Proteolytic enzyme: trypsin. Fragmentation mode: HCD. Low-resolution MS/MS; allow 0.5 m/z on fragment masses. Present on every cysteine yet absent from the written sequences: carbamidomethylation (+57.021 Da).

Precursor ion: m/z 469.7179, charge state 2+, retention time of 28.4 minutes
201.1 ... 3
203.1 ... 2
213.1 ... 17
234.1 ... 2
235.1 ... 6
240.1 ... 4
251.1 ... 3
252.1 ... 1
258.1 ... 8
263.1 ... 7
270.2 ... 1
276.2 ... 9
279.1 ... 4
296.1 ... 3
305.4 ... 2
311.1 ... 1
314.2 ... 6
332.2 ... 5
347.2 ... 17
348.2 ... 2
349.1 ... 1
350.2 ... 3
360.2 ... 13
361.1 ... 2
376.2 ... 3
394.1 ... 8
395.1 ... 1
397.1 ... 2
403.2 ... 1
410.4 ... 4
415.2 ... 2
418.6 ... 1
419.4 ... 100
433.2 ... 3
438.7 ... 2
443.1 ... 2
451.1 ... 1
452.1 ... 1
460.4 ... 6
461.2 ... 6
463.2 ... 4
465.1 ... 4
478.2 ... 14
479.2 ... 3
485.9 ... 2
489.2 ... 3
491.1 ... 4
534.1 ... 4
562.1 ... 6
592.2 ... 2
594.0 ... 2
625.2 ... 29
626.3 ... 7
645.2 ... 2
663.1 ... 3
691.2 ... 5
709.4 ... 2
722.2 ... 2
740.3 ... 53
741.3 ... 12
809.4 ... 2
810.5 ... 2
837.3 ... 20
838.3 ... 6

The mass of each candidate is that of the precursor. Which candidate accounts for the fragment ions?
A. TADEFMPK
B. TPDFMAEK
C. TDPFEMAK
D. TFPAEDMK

Best fit: B
Count of matched b and y ions: 2 for A, 12 for B, 9 for C and 2 for D.

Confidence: 0.99
Ion assignments: 419.4 is y7^2 | 740.3 is y6 | 625.2 is y5 | 837.3 is y7 | 347.2 is y3 | 478.2 is y4 | 741.3 is y6+i | 276.2 is y2 | 258.1 is y2-H2O | 626.3 is y5+i | 314.2 is b3 | 838.3 is y7+i | 479.2 is y4+i | 296.1 is b3-H2O | 663.1 is b6 | 433.2 is a4 | 645.2 is b6-H2O